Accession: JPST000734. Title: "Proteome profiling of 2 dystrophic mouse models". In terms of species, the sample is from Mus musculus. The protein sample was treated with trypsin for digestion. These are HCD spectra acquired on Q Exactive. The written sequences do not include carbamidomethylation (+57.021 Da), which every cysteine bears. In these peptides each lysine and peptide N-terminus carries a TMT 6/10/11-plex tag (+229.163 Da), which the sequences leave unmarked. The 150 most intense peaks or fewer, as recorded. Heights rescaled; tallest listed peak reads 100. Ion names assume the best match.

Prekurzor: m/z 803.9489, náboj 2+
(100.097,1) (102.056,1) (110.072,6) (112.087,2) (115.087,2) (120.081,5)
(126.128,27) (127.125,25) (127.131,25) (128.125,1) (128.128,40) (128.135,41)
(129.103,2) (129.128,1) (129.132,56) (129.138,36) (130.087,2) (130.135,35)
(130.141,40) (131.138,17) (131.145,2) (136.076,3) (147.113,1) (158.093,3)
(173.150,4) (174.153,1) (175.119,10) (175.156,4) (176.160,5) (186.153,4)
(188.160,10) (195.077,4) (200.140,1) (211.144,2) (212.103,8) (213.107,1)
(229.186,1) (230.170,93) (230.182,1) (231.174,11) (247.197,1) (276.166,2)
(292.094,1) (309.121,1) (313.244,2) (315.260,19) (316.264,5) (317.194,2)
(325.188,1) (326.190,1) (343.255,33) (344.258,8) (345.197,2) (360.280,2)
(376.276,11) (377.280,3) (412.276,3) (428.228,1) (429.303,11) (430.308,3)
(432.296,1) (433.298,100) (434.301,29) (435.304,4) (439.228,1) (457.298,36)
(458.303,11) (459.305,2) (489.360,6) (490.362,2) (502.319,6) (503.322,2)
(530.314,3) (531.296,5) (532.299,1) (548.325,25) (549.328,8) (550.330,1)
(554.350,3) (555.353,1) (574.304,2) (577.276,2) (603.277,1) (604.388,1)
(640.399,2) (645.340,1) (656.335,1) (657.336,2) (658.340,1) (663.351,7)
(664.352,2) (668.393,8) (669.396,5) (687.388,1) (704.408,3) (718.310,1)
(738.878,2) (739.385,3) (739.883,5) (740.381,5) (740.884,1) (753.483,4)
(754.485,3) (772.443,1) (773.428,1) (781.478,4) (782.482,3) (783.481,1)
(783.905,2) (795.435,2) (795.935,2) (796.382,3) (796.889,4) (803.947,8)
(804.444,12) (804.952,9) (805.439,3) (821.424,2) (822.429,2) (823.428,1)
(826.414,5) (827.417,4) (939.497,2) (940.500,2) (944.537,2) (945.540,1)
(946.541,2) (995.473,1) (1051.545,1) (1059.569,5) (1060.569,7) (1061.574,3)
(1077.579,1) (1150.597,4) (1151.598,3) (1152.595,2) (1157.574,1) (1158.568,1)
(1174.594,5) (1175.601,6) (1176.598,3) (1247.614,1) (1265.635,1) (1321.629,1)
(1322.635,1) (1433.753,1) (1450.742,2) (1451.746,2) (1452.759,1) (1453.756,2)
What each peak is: y2 433.298, intact tag 230.170, reporter 129.132, reporter 128.135, reporter 128.128, reporter 130.141, reporter 129.138, b2 457.298, reporter 130.135, b1 343.255, y2 13C 434.301, reporter 126.128, reporter 127.131, y3 548.325, reporter 127.125, a1 315.260, reporter 131.138, precursor(2+) 13C 804.444, intact tag 13C 231.174, y1 376.276, a2 429.303, b2 13C 458.303, precursor(2+) 13C2 804.952, b4 668.393, y3 13C 549.328, internal NP 212.103, precursor(2+) 803.947, b1 13C 344.258, y4 663.351, b8 13C 1175.601, y3-NH3 531.296, b8 1174.594, b7 1059.569, a1 13C 316.264, b4 13C 669.396, y5 826.414, b5 781.478, y2 13C2 435.304, y8 1150.597, a5 753.483, y5 13C 827.417, y8 13C 1151.598, y3-H2O 530.314, a5 13C 754.485, b8 13C2 1176.598, a2 13C 430.308, imm. Y 136.076, y1 13C 377.280, b3 554.350, b5 13C 782.482, precursor-NH3(2+) 795.435, y4 13C 664.352, b6 944.537, b2 13C2 459.305, a4 640.399, precursor-NH3(2+) 13C 795.935, y8 13C2 1152.595, b6 13C2 946.541, reporter 131.145, y6 939.497, b6 13C 945.540, y3 13C2 550.330, internal PNL 325.188, y9-NH3 1247.614, y4-H2O 645.340, b5 13C2 783.481, internal PNLYD 603.277, internal PNLYDN[Deamidated] 718.310, reporter 129.128, y3-NH3 13C 532.299, internal NPNL 439.228, b8-NH3 1157.574, reporter 128.125, b3 13C 555.353, b8-NH3 13C 1158.568, internal NP 13C 213.107
First choice: LNPNLYDN[Deamidated]GK (confidence 99%)
Modifications: deamidation on N8
Elemental formula: C66[13C]8H117N15[15N]2O22
Calculated mass: 1605.8768 Da
Precursor error: +4.0 ppm
Share of listed intensity explained: 84%
Bonds covered: 9 of 9
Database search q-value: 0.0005
From protein: (E3-independent) E2 ubiquitin-conjugating enzyme UBE2O (Ube2o, Q6ZPJ3)
Location: 1026-1035
Species: Mus musculus
Neutral mass: 1605.883 Da
Order not shown by the fragments: none